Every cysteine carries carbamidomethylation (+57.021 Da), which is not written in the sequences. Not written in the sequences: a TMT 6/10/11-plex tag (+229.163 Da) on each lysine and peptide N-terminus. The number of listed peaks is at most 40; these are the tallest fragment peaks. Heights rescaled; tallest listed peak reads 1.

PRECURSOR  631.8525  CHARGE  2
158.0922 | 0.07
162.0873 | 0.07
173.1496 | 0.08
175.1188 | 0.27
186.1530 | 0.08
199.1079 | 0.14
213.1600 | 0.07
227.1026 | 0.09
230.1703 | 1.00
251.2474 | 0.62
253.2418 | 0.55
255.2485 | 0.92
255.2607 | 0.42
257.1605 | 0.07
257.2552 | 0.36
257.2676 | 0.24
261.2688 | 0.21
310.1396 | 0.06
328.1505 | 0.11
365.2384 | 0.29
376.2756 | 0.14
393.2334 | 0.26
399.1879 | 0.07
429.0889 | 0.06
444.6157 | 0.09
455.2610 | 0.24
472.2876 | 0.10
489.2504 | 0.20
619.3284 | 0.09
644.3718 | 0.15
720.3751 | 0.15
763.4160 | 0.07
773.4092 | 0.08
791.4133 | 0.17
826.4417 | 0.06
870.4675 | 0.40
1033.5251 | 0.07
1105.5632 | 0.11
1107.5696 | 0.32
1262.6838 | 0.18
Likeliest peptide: YPETAPTVR - high, 99%
Elemental formula: C54[13C]4H92N13[15N]O17
Monoisotopic mass: 1261.6869 Da
Error: +2.8 ppm
Bond coverage: 6 of 8
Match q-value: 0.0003
Protein match: Ubiquitin-conjugating enzyme E2 variant 2 (A0A3Q2E9C8)
Species: Cyprinodon variegatus
Precursor neutral mass: 1261.690 Da
Order not fixed by the main ion series: P6-V8
Peaks accounted for:
158.0922 | 0.07 = y(1)-NH3
162.0873 | 0.07 = n/a
173.1496 | 0.08 = n/a
175.1188 | 0.27 = y(1)
186.1530 | 0.08 = n/a
199.1079 | 0.14 = n/a
213.1600 | 0.07 = n/a
227.1026 | 0.09 = n/a
230.1703 | 1.00 = tag ion
251.2474 | 0.62 = n/a
253.2418 | 0.55 = n/a
255.2485 | 0.92 = n/a
255.2607 | 0.42 = n/a
257.1605 | 0.07 = y(2)-NH3
257.2552 | 0.36 = n/a
257.2676 | 0.24 = n/a
261.2688 | 0.21 = n/a
310.1396 | 0.06 = internal PET-H2O
328.1505 | 0.11 = internal PET
365.2384 | 0.29 = a(1)
376.2756 | 0.14 = n/a
393.2334 | 0.26 = b(1)
399.1879 | 0.07 = internal PETA
429.0889 | 0.06 = n/a
444.6157 | 0.09 = n/a
455.2610 | 0.24 = y(4)-NH3
472.2876 | 0.10 = y(4)
489.2504 | 0.20 = n/a
619.3284 | 0.09 = b(3)
644.3718 | 0.15 = y(6)
720.3751 | 0.15 = b(4)
763.4160 | 0.07 = a(5)
773.4092 | 0.08 = y(7)
791.4133 | 0.17 = b(5)
826.4417 | 0.06 = n/a
870.4675 | 0.40 = y(8)
1033.5251 | 0.07 = n/a
1105.5632 | 0.11 = n/a
1107.5696 | 0.32 = n/a
1262.6838 | 0.18 = n/a

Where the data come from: The specimen is from Cyprinodon variegatus. Sample conditions: run type: fraction series; material: liver; sex: male; TMT mix: 5 ethinyl estradiol 100 ng/L pools and 5 solvent control (DMSO) pools; time: 7 days exposure. enzyme=trypsin. Instrument: LTQ Orbitrap Elite.